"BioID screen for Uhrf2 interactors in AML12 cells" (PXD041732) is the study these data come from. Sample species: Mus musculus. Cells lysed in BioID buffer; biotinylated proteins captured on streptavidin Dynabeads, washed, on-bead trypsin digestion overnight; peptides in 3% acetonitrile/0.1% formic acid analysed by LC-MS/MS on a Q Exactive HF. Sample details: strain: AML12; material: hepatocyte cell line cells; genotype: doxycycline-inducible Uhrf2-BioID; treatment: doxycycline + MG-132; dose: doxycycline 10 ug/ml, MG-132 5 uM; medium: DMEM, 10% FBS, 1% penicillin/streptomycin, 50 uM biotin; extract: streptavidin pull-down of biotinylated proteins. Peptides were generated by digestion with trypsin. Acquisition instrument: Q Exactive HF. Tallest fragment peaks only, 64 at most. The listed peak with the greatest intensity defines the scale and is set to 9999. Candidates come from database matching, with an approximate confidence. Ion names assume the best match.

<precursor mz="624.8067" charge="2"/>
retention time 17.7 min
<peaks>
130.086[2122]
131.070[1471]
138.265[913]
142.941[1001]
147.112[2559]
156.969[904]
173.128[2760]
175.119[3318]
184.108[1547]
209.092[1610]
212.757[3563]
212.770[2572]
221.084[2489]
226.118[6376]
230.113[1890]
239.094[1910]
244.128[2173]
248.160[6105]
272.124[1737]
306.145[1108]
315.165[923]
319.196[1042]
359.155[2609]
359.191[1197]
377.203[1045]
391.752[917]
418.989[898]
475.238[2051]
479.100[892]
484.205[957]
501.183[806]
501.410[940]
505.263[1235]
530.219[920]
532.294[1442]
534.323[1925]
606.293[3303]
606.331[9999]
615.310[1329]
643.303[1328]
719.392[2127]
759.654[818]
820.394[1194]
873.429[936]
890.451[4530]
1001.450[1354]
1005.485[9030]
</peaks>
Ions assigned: y1-NH3 at 130.086; y1 at 147.112; b2-H2O at 226.118; int. TQ at 230.113; b2 at 244.128; y2 at 248.160; b3 at 359.155; y3-H2O at 359.191; y3 at 377.203; y4 at 505.263; b5 at 530.219; a6 at 615.310; b6 at 643.303; y6 at 719.392; y8-NH3 at 873.429; y8 at 890.451; b9 at 1001.450; y9 at 1005.485
Rank 1: DKDGNITQETK (almost certain, 99%)
Modifications: none; Formula: C50H85N15O22; Precursor mass error: -0.4 ppm; Cleavages seen: 8 of 10; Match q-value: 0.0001; Organism: Mus musculus; Observed mass: 1247.599 Da; Order not fixed by the main ion series: D1-K2, G4-N5